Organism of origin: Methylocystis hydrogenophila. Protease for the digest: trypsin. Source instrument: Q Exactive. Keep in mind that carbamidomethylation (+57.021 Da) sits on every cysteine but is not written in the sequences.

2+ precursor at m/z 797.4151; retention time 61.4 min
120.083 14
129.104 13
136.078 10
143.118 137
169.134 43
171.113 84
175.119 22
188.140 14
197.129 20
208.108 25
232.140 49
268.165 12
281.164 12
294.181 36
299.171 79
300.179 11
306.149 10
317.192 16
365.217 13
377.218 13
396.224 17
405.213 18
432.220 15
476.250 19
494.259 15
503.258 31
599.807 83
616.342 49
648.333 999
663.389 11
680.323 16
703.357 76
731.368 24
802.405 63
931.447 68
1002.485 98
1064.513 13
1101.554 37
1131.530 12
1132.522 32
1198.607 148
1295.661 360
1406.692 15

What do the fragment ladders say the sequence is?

With a charge of 2+, the precursor at m/z 797.4151 amounts to 1592.816 Da as a neutral molecule.

Reading from the C-terminal end, the y series starts at water plus a proton (19.018):
y1 175.119: +156.101 = R
y2 232.140: +57.021 = G
y4 432.220: +200.080 = a gap consistent with A + E
y5 503.258: +71.038 = A
y6 616.342: +113.084 = L/I
y7 731.368: +115.026 = D
y8 802.405: +71.037 = A
y9 931.447: +129.042 = E
y10 1002.485: +71.038 = A
y11 1101.554: +99.069 = V
y12 1198.607: +97.053 = P
y13 1295.661: +97.054 = P
MH+ minus the last y ion: 298.16 = an unresolved gap

Stepping through the b ions from the N-terminus, beginning from a proton (1.007):
b2 171.113: +170.106 = a gap consistent with A + V, or G + L/I
b3 299.171: +128.058 = Q
b4 396.224: +97.053 = P
b(n) 663.389: +267.165 = an unresolved gap

That gives (170.106 Da)QPPVAEADLA(200.080 Da)GR; these steps do not settle the rest. Each L may be isoleucine.

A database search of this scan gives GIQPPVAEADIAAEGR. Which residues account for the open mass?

GI accounts for the 170.106 gap (calc. 170.106).
AE accounts for the 200.080 gap (calc. 200.080).
Peptide mass: 1592.816 Da (calculated).

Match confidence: 99%
Peak identities: 143.118 = a2, 169.134 = internal PV-28, 171.113 = b2, 175.119 = y1, 197.129 = internal PV, 232.140 = y2, 268.165 = internal PVA, 281.164 = b3-18, 294.181 = internal PPV, 299.171 = b3, 365.217 = internal PPVA, 396.224 = b4, 432.220 = y4, 476.250 = b5-17, 494.259 = internal PPVAE, 503.258 = y5, 599.807 = y12^2, 616.342 = y6, 648.333 = y13^2, 663.389 = b7, 703.357 = y14-18^2, 731.368 = y7, 802.405 = y8, 931.447 = y9, 1002.485 = y10, 1101.554 = y11, 1198.607 = y12, 1295.661 = y13, 1406.692 = y14-17